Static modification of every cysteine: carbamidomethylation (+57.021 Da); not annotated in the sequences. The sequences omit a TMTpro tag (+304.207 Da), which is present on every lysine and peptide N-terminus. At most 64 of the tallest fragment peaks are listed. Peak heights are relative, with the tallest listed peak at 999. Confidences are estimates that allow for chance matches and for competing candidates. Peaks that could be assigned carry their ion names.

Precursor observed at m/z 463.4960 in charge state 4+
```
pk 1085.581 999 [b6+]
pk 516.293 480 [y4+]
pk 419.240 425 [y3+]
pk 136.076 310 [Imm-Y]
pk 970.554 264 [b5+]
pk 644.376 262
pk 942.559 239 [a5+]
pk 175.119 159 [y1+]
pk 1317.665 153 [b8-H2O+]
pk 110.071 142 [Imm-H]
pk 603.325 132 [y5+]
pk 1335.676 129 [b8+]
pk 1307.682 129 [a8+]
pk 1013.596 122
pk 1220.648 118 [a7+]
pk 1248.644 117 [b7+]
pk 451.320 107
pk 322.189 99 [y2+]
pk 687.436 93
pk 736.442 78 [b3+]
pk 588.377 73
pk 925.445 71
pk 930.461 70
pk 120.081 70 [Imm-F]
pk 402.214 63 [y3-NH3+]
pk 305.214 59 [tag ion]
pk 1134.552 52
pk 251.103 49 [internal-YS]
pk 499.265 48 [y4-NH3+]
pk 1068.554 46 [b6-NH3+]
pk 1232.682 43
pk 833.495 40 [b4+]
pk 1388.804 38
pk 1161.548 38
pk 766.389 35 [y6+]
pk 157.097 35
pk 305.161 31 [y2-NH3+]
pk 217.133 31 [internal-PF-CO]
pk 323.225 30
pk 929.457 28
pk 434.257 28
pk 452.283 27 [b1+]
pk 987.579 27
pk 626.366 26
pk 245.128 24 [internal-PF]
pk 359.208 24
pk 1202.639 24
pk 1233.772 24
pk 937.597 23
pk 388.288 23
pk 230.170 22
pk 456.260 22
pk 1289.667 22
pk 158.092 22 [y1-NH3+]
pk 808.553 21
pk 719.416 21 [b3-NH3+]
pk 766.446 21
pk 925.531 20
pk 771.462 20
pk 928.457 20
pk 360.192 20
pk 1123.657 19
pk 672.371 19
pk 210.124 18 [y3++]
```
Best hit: FQRPHDYSPPFR
How sure: 99%
Other possibilities: n/a
Molecular formula: C80[13C]7H124N22[15N]2O21 | Calculated mass: 1849.9548 Da | Matched intensity: 75% | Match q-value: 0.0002 | Source protein: Glutamate receptor ionotropic, NMDA 2A (Grin2a, Q00959) | Protein's organism: Rattus norvegicus | Observed mass: 1849.955 Da

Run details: Sample organism: Rattus norvegicus. The sample: material: hippocampus; time: young adult (8 weeks old at start); tmt mix: ethanol gavage and water gavage rats; fraction: 8. The digestion used trypsin. The peptides were measured on Q Exactive HF.